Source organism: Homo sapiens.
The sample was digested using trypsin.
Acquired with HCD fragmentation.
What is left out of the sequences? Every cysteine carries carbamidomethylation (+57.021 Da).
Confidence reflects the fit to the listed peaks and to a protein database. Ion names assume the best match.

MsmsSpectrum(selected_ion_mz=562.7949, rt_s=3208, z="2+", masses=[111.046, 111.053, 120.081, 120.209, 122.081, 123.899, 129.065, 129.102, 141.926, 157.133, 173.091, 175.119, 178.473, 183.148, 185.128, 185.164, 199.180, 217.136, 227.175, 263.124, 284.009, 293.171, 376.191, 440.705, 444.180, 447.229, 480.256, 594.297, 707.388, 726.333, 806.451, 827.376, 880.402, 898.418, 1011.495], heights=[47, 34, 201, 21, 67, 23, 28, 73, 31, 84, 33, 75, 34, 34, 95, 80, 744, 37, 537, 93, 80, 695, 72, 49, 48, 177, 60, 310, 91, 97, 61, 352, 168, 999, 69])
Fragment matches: {"y1": 175.119}
Best hit: [Acetyl]-ALATDGNKHR
Confidence in the match: 0.60
Next best: something unlisted, 0.40
Neutral mass: 1123.575 Da